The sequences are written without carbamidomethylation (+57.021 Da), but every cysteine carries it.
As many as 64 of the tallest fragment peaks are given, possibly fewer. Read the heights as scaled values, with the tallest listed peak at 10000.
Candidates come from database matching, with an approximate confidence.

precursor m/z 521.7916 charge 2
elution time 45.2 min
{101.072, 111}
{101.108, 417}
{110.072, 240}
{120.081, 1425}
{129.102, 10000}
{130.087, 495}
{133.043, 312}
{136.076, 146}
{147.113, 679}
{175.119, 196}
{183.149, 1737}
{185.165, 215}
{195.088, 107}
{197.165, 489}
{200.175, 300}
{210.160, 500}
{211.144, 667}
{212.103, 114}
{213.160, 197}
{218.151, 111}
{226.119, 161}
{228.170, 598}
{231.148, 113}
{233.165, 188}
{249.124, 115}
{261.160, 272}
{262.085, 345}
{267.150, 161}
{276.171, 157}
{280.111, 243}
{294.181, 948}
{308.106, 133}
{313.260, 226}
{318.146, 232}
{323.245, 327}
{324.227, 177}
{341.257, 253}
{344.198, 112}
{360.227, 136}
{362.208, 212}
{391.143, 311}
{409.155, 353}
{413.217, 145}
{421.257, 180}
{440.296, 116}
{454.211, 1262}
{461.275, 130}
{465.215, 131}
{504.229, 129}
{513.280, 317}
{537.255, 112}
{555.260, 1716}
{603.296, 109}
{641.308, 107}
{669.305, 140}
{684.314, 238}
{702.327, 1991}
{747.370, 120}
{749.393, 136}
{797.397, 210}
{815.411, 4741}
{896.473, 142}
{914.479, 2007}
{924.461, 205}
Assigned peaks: 147.113: y1, 294.181: y2, 454.211: y3, 555.260: y4, 702.327: y5, 815.411: y6, 914.479: y7, 228.170: b2, 341.257: b3, 896.473: b7, 129.102: y1-H2O, 130.087: y1-NH3, 276.171: y2-H2O, 684.314: y5-H2O, 797.397: y6-H2O, 210.160: b2-H2O, 211.144: b2-NH3, 323.245: b3-H2O, 324.227: b3-NH3, 101.108: a1, 200.175: a2, 313.260: a3, 513.280: precursor-NH3++, 185.165: internal-VL-CO, 213.160: internal-VL, 233.165: internal-LF-CO, 249.124: internal-FT, 261.160: internal-LF, 262.085: internal-TC, 280.111: internal-CF-CO, 308.106: internal-CF, 344.198: internal-LFT-H2O, 360.227: internal-VLF, 362.208: internal-LFT, 391.143: internal-FTC-H2O, 409.155: internal-FTC, 461.275: internal-VLFT, 120.081: F immonium, 133.043: C(cam) immonium
Putative IDs:
1. KVLFTCFK (high)
Molecular formula: C50H79N11O11S | Theoretical neutral mass: 1041.5681 Da | Mass error: +0.5 ppm | Explained intensity: 86% | Bonds covered: 7 of 7 | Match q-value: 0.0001 | Neutral mass: 1041.569 Da

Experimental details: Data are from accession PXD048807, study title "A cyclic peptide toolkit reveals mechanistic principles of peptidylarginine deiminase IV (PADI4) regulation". Organism of origin: Mus musculus. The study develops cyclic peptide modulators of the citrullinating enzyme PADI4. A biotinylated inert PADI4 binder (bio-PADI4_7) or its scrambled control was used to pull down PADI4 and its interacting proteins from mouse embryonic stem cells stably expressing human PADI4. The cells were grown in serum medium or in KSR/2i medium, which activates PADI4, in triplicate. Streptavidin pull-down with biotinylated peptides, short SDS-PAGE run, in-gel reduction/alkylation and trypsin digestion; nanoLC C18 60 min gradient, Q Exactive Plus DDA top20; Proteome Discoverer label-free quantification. The sample: strain: E14 mouse embryonic stem cells; material: cell lysate; genotype: stable expression of human PADI4; extract: cyclic peptide pull-down. The digest was prepared with trypsin. Tandem mass spectra were obtained by HCD.